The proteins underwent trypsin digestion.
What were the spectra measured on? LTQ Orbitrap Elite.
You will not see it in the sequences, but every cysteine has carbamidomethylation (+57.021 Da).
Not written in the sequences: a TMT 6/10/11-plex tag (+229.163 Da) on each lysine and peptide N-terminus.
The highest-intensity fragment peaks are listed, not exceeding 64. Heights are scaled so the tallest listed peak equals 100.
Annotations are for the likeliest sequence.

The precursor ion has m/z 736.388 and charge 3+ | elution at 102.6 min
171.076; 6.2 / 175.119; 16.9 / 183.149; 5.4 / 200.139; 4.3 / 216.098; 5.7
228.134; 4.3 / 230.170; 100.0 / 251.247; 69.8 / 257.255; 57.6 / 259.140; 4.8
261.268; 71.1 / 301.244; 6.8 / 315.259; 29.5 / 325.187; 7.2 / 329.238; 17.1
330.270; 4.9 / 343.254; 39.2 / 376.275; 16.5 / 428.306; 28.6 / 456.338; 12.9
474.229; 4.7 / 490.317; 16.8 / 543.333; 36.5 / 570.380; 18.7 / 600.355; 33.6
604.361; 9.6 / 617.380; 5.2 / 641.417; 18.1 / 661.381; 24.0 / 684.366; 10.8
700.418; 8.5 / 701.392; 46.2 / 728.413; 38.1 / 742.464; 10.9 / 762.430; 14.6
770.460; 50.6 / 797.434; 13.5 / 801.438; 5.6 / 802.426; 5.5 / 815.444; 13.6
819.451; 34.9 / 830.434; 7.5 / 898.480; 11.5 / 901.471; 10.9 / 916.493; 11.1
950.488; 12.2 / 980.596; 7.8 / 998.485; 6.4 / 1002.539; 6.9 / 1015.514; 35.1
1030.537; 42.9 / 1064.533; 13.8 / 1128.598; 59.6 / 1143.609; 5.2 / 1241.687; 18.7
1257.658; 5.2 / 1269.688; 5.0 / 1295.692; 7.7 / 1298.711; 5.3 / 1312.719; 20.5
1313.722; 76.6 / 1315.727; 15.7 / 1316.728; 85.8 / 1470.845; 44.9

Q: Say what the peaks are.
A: {"216.098": "internal GTG", "230.170": "intact tag", "301.244": "a(1)", "329.238": "b(1)", "376.275": "y(1)", "428.306": "b(2)", "490.317": "y(2)", "543.333": "b(3)", "600.355": "b(4)", "604.361": "y(3)", "661.381": "y(4)", "700.418": "a(5)", "728.413": "b(5)", "762.430": "y(5)", "797.434": "b(6)-18", "801.438": "y(6)-18", "802.426": "y(6)-17", "815.444": "b(6)", "819.451": "y(6)", "898.480": "b(7)-18", "916.493": "b(7)", "950.488": "y(7)", "1002.539": "a(8)", "1030.537": "b(8)", "1064.533": "y(8)", "1143.609": "b(9)", "1257.658": "b(10)"}

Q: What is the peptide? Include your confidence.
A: VVN[Deamidated]GQSTNINMGTGNNK
Est. probability: 0.99
Other candidates: none in contention